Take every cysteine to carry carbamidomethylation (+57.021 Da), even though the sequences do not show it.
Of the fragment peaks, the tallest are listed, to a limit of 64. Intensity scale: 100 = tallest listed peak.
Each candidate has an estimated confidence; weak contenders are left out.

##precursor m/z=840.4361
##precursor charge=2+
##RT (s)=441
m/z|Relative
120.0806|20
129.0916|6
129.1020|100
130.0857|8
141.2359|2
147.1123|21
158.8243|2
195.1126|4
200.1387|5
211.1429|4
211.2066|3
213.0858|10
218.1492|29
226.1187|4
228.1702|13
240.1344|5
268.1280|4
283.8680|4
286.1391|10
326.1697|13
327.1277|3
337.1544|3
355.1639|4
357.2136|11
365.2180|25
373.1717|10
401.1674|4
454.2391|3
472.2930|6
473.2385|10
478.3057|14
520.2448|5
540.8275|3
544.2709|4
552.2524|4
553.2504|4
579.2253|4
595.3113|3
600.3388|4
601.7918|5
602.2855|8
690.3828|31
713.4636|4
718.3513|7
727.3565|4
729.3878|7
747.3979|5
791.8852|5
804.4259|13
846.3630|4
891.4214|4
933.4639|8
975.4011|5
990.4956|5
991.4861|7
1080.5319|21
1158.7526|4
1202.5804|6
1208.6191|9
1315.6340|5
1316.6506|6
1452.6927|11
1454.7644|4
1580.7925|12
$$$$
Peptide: VKEDKFENPDLFAK
Assignment confidence: confident, 99%
Modified residues: none
Chemical formula: C77H118N18O24
Precursor error: +0.6 ppm
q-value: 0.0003
Observed mass: 1678.858 Da
Annotated peaks:
m/z 120.08: imm. F
m/z 129.10: y1-18
m/z 130.09: y1-17
m/z 147.11: y1
m/z 200.14: y2-18
m/z 211.14: b2-17
m/z 213.09: int(PD)
m/z 218.15: y2
m/z 228.17: b2
m/z 326.17: int(PDL)
m/z 327.13: int(NPD)
m/z 357.21: b3
m/z 365.22: y3
m/z 373.17: int(KED)
m/z 473.24: int(PDLF)
m/z 478.31: y4
m/z 544.27: b9^2+
m/z 600.34: b5
m/z 601.79: b10^2+
m/z 690.38: y6
m/z 718.35: y12-17^2+
m/z 729.39: b6-18
m/z 747.40: b6
m/z 804.43: y7
m/z 933.46: y8
m/z 990.50: b8
m/z 1080.53: y9
m/z 1202.58: b10
m/z 1208.62: y10
m/z 1315.63: b11
m/z 1452.69: y12
m/z 1580.79: y13

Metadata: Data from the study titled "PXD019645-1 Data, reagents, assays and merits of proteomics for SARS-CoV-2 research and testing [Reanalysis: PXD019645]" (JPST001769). The peptides result from digestion with trypsin. What were the spectra measured on? Orbitrap Fusion Lumos.